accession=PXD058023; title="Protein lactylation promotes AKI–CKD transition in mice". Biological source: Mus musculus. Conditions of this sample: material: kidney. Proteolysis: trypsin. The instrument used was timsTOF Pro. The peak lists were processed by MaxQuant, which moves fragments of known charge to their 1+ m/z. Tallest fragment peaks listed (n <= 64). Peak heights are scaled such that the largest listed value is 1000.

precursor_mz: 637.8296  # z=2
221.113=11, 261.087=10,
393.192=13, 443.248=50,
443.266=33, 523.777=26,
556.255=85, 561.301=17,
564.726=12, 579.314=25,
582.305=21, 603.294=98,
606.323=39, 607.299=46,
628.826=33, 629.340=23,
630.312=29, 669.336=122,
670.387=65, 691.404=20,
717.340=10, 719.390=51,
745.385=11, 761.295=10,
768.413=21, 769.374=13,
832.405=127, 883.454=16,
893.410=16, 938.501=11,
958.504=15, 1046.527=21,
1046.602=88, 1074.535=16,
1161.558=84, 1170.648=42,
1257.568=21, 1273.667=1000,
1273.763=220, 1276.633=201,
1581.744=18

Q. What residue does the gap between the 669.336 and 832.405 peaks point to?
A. The peaks are 163.069 apart, matching tyrosine (Y) with residue mass 163.063.

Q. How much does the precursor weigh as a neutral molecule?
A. Result 1273.645 Da; calc: (m/z − 1.00728) × 2.

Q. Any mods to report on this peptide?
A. Yes. What should be reported: hydroxyisobutyrylation on K3 and oxidation on M8.

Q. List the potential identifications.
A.
1. IDK[hydroxyisobutyryl]YLYAM[Oxidation]R 0.90

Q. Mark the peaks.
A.
- y3+, 393.192
- y4+, 556.255
- y5+, 669.336
- y6+, 832.405
- y7+, 1046.527
- y7++, 523.777
- y8+, 1161.558
- b3+, 443.248
- b4+, 606.323
- b5+, 719.390
- a5+, 691.404
- p-H2O++, 628.826